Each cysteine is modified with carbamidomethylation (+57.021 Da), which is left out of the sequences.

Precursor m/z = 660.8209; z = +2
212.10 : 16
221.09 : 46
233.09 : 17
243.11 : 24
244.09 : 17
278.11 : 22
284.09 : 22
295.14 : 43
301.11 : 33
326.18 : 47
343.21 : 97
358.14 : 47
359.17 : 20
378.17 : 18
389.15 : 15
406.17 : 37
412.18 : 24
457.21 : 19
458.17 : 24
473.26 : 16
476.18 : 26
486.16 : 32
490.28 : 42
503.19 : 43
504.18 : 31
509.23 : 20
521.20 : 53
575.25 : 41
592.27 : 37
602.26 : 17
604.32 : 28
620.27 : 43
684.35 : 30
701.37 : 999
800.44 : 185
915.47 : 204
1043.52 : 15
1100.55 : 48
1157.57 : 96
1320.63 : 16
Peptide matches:
- YGGQDVPNFPAR, 99%
Modified residues: none
Formula: C59H85N17O18
Matched intensity: 88%
Bonds covered: 9 of 11
Precursor neutral mass: 1319.627 Da
Fragment ions: y3+ at 343.21, y4+ at 490.28, y5+ at 604.32, y6+ at 701.37, y7+ at 800.44, y8+ at 915.47, y9+ at 1043.52, y10+ at 1100.55, y11+ at 1157.57, b2+ at 221.09, b3+ at 278.11, b4+ at 406.17, b5+ at 521.20, b6+ at 620.27, y3-NH3+ at 326.18, y6-NH3+ at 684.35, b4-NH3+ at 389.15, b5-H2O+ at 503.19, b5-NH3+ at 504.18, b6-H2O+ at 602.26, a6+ at 592.27, precursor+ at 1320.63, internal PN at 212.10, internal GGQ at 243.11, internal QD at 244.09, internal GQD at 301.11, internal GGQD at 358.14, internal PNF at 359.17

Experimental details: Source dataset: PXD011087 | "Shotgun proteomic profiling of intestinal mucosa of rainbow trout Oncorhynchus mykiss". Source organism: Oncorhynchus mykiss. The sample: material: posterior intestinal mucosa; treatment: mock exposure (sterile tryptic soya broth); time: 3 days post exposure; extract: FASP tryptic digest. The proteins underwent trypsin digestion. Data were collected on TripleTOF 5600.